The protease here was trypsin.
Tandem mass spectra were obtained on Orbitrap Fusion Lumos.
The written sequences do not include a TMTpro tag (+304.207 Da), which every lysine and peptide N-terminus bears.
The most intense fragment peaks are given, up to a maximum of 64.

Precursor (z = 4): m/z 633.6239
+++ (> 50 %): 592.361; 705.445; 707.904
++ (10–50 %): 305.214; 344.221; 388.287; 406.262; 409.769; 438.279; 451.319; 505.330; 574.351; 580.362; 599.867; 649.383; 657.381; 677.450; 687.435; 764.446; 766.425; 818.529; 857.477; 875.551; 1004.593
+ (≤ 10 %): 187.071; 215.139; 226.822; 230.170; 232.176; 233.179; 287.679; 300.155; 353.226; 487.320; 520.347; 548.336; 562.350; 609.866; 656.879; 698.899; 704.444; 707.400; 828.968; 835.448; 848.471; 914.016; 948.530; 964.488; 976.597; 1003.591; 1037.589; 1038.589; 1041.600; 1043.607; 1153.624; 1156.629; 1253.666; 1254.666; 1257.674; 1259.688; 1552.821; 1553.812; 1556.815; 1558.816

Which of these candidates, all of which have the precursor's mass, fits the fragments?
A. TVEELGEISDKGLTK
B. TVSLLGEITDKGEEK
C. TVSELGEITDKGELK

B, TVSLLGEITDKGEEK. b and y ion matches: 3 for A, 17 for B and 4 for C.

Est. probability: 0.99
Assigned peaks: 451.32 (y(1)) | 580.36 (y(2)) | 766.43 (y(4)) | 599.87 (y(5) 2+) | 657.38 (y(6) 2+) | 707.90 (y(7) 2+) | 764.45 (y(8) 2+) | 828.97 (y(9) 2+) | 857.48 (y(10) 2+) | 914.02 (y(11) 2+) | 406.26 (b(1)) | 505.33 (b(2)) | 592.36 (b(3)) | 705.45 (b(4)) | 818.53 (b(5)) | 875.55 (b(6)) | 1004.59 (b(7)) | 562.35 (y(2)-H2O) | 698.90 (y(7)-H2O 2+) | 848.47 (y(10)-H2O 2+) | 487.32 (b(2)-H2O) | 574.35 (b(3)-H2O) | 687.44 (b(4)-H2O) | 677.45 (a(4)) | 976.60 (a(7)) | 187.07 (int(GE)) | 215.14 (int(IT)) | 300.16 (int(LGE)) | 548.34 (int(DK)) | 649.38 (int(TDK)) | 305.21 (intact tag)